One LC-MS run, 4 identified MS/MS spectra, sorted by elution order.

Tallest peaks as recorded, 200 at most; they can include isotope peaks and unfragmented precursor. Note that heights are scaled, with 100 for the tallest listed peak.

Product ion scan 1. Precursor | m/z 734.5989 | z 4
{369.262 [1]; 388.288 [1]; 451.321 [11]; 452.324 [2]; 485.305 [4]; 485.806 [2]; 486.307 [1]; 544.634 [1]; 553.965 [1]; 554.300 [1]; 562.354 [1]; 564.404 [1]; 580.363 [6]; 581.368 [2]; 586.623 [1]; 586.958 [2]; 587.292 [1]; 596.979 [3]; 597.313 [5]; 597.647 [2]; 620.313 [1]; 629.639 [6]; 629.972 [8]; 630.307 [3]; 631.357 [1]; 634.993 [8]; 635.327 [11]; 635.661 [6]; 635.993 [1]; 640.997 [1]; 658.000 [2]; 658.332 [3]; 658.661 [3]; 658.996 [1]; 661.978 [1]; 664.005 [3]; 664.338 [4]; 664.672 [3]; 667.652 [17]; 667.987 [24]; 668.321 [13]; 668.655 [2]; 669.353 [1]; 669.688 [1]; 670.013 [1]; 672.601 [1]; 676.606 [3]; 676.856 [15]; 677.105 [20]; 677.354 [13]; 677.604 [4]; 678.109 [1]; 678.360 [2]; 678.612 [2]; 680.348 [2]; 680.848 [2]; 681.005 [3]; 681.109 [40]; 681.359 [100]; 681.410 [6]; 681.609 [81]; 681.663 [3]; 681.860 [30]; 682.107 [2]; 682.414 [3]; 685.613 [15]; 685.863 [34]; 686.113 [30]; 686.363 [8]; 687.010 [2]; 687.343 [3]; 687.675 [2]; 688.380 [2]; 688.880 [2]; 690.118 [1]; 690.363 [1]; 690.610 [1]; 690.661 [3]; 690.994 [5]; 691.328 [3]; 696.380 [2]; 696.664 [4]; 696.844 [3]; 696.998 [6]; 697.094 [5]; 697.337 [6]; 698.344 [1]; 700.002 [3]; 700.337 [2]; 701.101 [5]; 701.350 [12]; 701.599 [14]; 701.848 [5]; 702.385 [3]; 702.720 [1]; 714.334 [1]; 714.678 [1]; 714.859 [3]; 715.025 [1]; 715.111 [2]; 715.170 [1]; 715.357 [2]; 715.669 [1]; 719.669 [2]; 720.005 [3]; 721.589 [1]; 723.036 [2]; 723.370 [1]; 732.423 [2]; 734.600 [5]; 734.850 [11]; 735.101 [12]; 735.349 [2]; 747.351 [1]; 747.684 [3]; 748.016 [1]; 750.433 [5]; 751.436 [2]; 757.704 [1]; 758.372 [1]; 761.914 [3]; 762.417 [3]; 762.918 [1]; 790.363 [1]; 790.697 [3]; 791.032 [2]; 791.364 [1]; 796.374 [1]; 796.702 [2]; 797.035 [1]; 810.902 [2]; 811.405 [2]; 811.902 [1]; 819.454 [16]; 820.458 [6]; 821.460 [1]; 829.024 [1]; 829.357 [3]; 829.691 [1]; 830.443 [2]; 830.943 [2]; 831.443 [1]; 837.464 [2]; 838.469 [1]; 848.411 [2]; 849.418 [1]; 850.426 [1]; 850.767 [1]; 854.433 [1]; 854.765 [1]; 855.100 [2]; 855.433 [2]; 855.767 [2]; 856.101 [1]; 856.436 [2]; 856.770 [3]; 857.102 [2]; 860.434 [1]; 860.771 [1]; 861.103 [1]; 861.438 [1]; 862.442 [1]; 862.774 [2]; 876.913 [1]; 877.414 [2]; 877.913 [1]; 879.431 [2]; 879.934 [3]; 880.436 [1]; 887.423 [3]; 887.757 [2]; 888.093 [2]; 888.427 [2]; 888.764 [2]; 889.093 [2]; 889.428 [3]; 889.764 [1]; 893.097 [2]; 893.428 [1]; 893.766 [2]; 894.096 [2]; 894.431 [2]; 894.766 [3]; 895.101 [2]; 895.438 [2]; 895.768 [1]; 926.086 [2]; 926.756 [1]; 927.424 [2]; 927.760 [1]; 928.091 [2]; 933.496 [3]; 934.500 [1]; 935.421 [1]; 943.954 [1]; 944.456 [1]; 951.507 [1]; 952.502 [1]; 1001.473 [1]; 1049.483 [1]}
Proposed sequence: [TMTpro]-K[TMTpro]YS[Phospho]YENFHENSS[Phospho]TEK[TMTpro]
Confidence: probable, 85%
Runners-up: [TMTpro]-K[TMTpro]YS[Phospho]YENFHENS[Phospho]STEK[TMTpro] (outside chance, 5%)
Formula: C105[13C]21H192N24[15N]6O45P2
Observed mass: 2934.366 Da
Peaks accounted for for the leading candidate: 667.987 -> b10+++ isotope | 667.652 -> b10+++ | 668.321 -> b10+++ 2nd isotope | 735.101 -> precursor++++ 2nd isotope | 451.321 -> y1+ | 734.850 -> precursor++++ isotope | 629.972 -> b9+++ isotope | 629.639 -> b9+++ | 580.363 -> y2+ | 697.337 -> b11+++ 2nd isotope | 696.998 -> b11+++ isotope | 681.410 -> y3+ | 734.600 -> precursor++++ | 750.433 -> y4-H3PO4+ | 696.664 -> b11+++ | 485.305 -> b3-H3PO4++ | 879.934 -> b8++ isotope | 762.417 -> b7-H3PO4++ isotope | 630.307 -> b9+++ 2nd isotope | 829.357 -> b14+++ isotope | 761.914 -> b7-H3PO4++ | 485.806 -> b3-H3PO4++ isotope | 879.431 -> b8++ | 811.405 -> b7++ isotope | 735.349 -> precursor++++ 3rd isotope | 751.436 -> y4-H3PO4+ isotope | 668.655 -> b10+++ 3rd isotope | 810.902 -> b7++ | 452.324 -> y1+ isotope | 830.443 -> b8-H3PO4++ | 680.348 -> b5++ | 680.848 -> b5++ isotope | 837.464 -> y5-H3PO4+ | 586.958 -> b8+++ isotope | 830.943 -> b8-H3PO4++ isotope | 688.880 -> b6-H3PO4++ isotope | 688.380 -> b6-H3PO4++ | 848.411 -> y4+ | 581.368 -> y2+ isotope | 829.691 -> b14+++ 2nd isotope | 762.918 -> b7-H3PO4++ 2nd isotope | 951.507 -> y6-H3PO4+ | 880.436 -> b8++ 2nd isotope | 587.292 -> b8+++ 2nd isotope | 586.623 -> b8+++ | 631.357 -> b5-H3PO4++ | 849.418 -> y4+ isotope | 952.502 -> y6-H3PO4+ isotope | 369.262 -> b1++ | 486.307 -> b3-H3PO4++ 2nd isotope | 943.954 -> b9++ | 944.456 -> b9++ isotope | 850.426 -> y4+ 2nd isotope | 829.024 -> b14+++ | 562.354 -> y2-H2O+ | 1049.483 -> y6+ | 811.902 -> b7++ 2nd isotope | 831.443 -> b8-H3PO4++ 2nd isotope | 838.469 -> y5-H3PO4+ isotope

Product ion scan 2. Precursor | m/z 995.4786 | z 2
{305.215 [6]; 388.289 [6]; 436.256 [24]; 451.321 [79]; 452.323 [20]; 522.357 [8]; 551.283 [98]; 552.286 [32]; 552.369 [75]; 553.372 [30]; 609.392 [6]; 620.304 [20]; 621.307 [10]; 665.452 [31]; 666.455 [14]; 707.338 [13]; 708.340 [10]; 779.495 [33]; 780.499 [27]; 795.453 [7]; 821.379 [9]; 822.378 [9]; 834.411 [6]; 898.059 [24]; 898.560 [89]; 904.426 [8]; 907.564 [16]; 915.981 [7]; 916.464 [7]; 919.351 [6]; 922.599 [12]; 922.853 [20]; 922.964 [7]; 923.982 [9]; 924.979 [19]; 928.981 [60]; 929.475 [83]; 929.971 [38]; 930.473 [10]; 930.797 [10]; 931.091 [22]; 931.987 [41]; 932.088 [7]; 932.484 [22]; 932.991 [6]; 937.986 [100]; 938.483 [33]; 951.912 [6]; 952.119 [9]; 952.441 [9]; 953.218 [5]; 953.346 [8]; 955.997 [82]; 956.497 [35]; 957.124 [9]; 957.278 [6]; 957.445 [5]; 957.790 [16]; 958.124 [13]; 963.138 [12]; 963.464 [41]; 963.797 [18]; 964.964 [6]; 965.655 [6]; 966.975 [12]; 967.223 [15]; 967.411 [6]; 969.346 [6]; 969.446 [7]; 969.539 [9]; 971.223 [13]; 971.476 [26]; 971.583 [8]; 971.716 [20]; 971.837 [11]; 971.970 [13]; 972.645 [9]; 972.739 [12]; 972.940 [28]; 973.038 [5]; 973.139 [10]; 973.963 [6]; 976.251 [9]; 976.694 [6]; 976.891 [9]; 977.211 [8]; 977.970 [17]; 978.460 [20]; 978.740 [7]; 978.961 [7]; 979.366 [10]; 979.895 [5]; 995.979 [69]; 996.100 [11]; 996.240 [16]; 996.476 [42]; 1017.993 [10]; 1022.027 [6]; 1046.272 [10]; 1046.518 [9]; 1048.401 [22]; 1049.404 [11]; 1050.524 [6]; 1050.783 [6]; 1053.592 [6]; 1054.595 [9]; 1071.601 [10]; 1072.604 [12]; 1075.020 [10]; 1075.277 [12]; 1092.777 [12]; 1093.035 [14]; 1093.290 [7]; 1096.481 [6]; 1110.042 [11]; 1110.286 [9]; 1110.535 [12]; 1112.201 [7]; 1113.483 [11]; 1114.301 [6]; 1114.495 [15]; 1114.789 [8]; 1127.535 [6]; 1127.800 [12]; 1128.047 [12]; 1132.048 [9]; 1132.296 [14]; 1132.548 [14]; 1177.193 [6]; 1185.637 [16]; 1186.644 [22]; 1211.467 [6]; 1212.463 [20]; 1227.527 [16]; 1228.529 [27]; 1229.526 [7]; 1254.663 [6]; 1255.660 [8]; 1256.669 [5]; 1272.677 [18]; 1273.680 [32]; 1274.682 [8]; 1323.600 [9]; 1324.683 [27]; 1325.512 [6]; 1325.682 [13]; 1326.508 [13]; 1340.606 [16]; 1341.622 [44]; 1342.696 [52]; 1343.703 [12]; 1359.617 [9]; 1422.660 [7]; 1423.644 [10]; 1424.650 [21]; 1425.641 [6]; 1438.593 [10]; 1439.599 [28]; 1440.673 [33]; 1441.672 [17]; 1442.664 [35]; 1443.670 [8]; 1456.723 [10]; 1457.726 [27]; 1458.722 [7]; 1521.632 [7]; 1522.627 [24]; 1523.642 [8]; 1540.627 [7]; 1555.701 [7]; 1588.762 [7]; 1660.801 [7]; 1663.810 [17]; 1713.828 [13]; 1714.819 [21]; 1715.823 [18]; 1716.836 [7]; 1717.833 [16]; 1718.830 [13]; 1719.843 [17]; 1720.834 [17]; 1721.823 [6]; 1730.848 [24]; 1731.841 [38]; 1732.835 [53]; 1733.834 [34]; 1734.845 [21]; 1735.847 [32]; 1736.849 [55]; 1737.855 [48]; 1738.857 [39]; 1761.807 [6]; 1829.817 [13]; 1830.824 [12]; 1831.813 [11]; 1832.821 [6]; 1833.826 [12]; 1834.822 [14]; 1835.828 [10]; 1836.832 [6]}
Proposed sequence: [TMTpro]-MDS[Phospho]SNEYNITK[TMTpro]
Confidence: probable, 90%
Runners-up: [TMTpro]-MDSS[Phospho]NEYNITK[TMTpro] (outside chance, 5%)
Formula: C69[13C]14H135N16[15N]4O31PS
Observed mass: 1988.943 Da
Peaks accounted for for the leading candidate: 551.283 -> b2+ | 451.321 -> y1+ | 552.369 -> y2+ | 779.495 -> y4+ | 552.286 -> b2+ isotope | 665.452 -> y3+ | 553.372 -> y2+ isotope | 780.499 -> y4+ isotope | 436.256 -> b1+ | 1048.401 -> b6+ | 1186.644 -> y7+ isotope | 452.323 -> y1+ isotope | 620.304 -> b3-H3PO4+ | 1272.677 -> y8+ | 1340.606 -> b9-H3PO4+ | 1185.637 -> y7+ | 1227.527 -> b8-H3PO4+ | 1114.495 -> b7-H3PO4+ isotope | 666.455 -> y3+ isotope | 707.338 -> b4-H3PO4+ | 1072.604 -> y6+ isotope | 1113.483 -> b7-H3PO4+ | 1049.404 -> b6+ isotope | 621.307 -> b3-H3PO4+ isotope | 708.340 -> b4-H3PO4+ isotope | 1071.601 -> y6+ | 1456.723 -> y10-H3PO4+ | 1438.593 -> b9+ | 822.378 -> b5-H3PO4+ isotope | 821.379 -> b5-H3PO4+ | 1255.660 -> y8-NH3+ | 1521.632 -> b10-H2O+ | 1422.660 -> y9-NH3+ | 1325.512 -> b8+ | 1211.467 -> b7+ | 1053.592 -> y6-H2O+ | 305.215 -> cleaved tag | 919.351 -> b5+ | 1254.663 -> y8-H2O+ | 1256.669 -> y8-NH3+ isotope

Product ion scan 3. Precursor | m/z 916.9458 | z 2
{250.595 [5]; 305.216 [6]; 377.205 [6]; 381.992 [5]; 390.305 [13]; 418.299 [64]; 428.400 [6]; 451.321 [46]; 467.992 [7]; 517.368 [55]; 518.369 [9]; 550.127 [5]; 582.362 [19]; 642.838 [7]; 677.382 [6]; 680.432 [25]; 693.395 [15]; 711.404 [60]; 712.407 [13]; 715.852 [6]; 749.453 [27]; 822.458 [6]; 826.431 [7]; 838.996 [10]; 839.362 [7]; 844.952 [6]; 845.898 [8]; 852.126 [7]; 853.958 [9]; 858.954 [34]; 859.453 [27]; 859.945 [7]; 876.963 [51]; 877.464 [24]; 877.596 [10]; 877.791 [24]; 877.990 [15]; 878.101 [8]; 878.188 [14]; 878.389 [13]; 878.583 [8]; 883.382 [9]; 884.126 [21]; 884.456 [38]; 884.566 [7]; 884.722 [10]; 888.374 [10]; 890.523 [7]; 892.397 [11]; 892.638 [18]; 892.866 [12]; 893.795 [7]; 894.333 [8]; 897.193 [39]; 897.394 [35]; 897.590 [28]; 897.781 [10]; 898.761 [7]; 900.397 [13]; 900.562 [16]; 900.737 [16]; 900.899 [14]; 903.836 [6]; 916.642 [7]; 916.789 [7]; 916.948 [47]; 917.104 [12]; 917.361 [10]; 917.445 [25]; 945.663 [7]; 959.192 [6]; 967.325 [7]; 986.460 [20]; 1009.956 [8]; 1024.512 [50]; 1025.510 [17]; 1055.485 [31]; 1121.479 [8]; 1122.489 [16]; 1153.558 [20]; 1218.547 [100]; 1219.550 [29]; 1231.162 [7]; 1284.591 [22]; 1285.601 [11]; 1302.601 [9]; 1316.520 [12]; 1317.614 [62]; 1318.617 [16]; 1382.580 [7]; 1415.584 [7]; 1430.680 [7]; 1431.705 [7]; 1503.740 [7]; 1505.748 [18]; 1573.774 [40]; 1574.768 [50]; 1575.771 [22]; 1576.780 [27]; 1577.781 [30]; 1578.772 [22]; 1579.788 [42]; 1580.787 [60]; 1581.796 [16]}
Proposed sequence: [TMTpro]-LVYS[Phospho]C[Carbamidomethyl]DEMK[TMTpro]
Confidence: secure, 99%
Formula: C64[13C]14H128N13[15N]4O26PS2
Observed mass: 1831.877 Da
Peaks accounted for: 1218.547 -> y7-H3PO4+ | 418.299 -> b1+ | 1317.614 -> y8-H3PO4+ | 711.404 -> y3+ | 517.368 -> b2+ | 1024.512 -> b6-H3PO4+ | 916.948 -> precursor++ | 451.321 -> y1+ | 1055.485 -> y6-H3PO4+ | 1219.550 -> y7-H3PO4+ isotope | 749.453 -> b4-H3PO4+ | 917.445 -> precursor++ isotope | 680.432 -> b3+ | 1284.591 -> b8-H3PO4+ | 986.460 -> y5+ | 1153.558 -> b7-H3PO4+ | 582.362 -> y2+ | 1025.510 -> b6-H3PO4+ isotope | 1318.617 -> y8-H3PO4+ isotope | 1122.489 -> b6+ | 693.395 -> y3-H2O+ | 712.407 -> y3+ isotope | 390.305 -> a1+ | 1316.520 -> y7+ | 1285.601 -> b8-H3PO4+ isotope | 518.369 -> b2+ isotope | 1415.584 -> y8+ | 1382.580 -> b8+ | 826.431 -> y4+ | 305.216 -> cleaved tag

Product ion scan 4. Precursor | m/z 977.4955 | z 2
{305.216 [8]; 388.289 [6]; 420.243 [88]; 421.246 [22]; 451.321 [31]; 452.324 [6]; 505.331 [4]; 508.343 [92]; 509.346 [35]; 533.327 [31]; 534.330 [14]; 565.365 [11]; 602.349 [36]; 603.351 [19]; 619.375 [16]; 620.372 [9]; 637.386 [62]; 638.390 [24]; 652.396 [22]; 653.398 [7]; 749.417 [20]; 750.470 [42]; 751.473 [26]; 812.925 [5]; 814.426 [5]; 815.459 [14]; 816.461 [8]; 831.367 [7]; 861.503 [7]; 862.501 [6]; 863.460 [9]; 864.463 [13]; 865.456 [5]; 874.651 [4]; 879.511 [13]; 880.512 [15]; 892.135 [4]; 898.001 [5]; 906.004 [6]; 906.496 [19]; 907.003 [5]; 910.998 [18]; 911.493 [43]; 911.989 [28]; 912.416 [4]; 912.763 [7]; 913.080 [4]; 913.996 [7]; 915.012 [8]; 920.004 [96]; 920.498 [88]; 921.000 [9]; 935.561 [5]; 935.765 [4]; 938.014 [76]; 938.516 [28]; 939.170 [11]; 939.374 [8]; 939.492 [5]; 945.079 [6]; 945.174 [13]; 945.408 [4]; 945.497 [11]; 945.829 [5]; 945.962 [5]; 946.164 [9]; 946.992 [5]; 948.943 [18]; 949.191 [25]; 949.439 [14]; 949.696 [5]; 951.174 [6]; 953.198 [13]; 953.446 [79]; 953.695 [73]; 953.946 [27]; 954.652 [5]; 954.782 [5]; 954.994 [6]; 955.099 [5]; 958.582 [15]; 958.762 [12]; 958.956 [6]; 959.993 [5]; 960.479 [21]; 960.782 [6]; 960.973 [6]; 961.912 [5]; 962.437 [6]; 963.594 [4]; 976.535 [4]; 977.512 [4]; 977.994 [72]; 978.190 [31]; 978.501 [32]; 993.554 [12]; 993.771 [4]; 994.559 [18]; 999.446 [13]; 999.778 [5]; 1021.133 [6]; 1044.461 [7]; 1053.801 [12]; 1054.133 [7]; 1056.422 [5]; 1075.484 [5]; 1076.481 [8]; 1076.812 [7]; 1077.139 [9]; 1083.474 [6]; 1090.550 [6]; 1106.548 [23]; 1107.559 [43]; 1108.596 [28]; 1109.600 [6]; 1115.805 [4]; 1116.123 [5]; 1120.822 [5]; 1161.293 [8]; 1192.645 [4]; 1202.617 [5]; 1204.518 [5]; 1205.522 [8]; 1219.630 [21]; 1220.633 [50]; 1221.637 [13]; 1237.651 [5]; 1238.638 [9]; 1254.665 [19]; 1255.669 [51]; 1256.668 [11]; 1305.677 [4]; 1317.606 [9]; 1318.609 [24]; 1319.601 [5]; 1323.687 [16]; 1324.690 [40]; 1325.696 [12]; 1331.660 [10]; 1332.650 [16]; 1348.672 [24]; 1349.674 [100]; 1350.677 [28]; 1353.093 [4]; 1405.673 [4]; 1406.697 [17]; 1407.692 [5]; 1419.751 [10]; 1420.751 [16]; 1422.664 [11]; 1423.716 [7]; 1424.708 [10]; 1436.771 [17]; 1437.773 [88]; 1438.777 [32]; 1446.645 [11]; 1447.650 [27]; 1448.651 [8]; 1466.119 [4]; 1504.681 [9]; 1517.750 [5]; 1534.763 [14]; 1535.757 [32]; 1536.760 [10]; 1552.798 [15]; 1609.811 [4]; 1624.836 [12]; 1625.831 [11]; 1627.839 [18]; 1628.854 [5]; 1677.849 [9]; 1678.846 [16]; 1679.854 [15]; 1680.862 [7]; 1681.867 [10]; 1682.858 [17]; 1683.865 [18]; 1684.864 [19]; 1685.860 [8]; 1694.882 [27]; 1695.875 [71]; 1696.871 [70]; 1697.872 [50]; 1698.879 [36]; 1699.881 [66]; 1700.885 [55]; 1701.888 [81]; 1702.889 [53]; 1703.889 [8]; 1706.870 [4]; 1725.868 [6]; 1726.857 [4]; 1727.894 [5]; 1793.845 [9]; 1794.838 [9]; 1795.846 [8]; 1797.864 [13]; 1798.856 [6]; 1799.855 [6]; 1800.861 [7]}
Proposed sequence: [TMTpro]-DLS[Phospho]FNNEIEGK[TMTpro]
Confidence: secure, 99%
Formula: C70[13C]14H135N16[15N]4O30P
Observed mass: 1952.976 Da
Peaks accounted for: 508.343 -> y2+ | 420.243 -> b1+ | 637.386 -> y3+ | 750.470 -> y4+ | 602.349 -> b3-H3PO4+ | 509.346 -> y2+ isotope | 451.321 -> y1+ | 533.327 -> b2+ | 751.473 -> y4+ isotope | 638.390 -> y3+ isotope | 1348.672 -> b9-H3PO4+ | 1106.548 -> b7-H3PO4+ | 421.246 -> b1+ isotope | 1219.630 -> b8-H3PO4+ | 749.417 -> b4-H3PO4+ | 1254.665 -> y8+ | 603.351 -> b3-H3PO4+ isotope | 1436.771 -> y10-H3PO4+ | 619.375 -> y3-H2O+ | 1323.687 -> y9-H3PO4+ | 534.330 -> b2+ isotope | 1534.763 -> y10+ | 879.511 -> y5+ | 993.554 -> y6+ | 1446.645 -> b9+ | 1317.606 -> b8+ | 863.460 -> b5-H3PO4+ | 305.216 -> cleaved tag | 861.503 -> y5-H2O+ | 862.501 -> y5-H2O+ isotope | 452.324 -> y1+ isotope | 1075.484 -> b6+ | 1204.518 -> b7+ | 1237.651 -> y8-NH3+ | 505.331 -> a2+

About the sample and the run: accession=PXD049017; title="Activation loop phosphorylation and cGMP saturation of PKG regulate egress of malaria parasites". The sample was obtained from Plasmodium falciparum 3D7. Recorded for this sample: strain: 3D7; material: schizonts; treatment: compound 2 for 2 h then washout for 15 min; extract: phosphopeptides (SMOAC TiO2 and Fe-NTA), high pH reversed-phase fraction; tmt mix: PKG-GFP control, pkg T695A and pkg T695E lines (rapamycin treated), 3 biological x 2 technical replicates; fraction: 4. Cleavage enzyme: trypsin. Instrument = Orbitrap Eclipse; fragmentation = CID.